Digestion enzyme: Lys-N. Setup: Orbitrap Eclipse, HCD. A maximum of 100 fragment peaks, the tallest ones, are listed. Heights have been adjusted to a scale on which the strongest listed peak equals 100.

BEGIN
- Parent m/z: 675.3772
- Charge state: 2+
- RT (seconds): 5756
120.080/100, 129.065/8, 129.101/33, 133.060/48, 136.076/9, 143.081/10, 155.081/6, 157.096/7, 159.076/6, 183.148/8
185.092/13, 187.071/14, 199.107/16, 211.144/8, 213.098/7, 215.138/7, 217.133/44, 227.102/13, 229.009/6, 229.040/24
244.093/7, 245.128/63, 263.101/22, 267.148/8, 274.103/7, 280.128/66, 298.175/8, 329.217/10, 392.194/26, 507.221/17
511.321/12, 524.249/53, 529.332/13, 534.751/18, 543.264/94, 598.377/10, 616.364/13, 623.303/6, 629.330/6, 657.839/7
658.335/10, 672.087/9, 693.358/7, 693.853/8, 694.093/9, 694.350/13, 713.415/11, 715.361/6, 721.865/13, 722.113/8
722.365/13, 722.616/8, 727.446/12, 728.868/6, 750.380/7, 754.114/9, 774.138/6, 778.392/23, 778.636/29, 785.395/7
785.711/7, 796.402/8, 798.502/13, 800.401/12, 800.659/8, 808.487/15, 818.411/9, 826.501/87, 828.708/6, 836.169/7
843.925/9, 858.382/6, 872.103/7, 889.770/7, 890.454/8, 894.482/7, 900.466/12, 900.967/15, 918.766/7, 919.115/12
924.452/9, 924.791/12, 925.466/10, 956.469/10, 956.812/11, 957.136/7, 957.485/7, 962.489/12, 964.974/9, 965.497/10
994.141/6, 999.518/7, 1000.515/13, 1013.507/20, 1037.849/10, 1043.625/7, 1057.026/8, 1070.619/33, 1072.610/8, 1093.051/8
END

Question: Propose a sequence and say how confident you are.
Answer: KSITVSPIPFFN
Reliability: high, 99%
Competing matches: -

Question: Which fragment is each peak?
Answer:
immonium F 120.080
y1 133.060
b2-NH3 199.107
y2-NH3 263.101
y2 280.128
internal SPI 298.175
b3 329.217
internal PFF 392.194
y4-NH3 507.221
b5-H2O 511.321
y4 524.249
b5 529.332
b6 616.364
b7 713.415
a8 798.502
b8-H2O 808.487
b8 826.501
b10 1070.619

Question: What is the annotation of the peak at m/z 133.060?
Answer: Peak at m/z 133.060, assigned y1: the last residue (N), charge 1+.

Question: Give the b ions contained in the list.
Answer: b3, b5, b6, b7, b8 and b10.

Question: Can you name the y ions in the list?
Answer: y1, y2 and y4.

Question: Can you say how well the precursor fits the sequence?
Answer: Referenced to the computed m/z of 675.3768, the error is +0.6 ppm.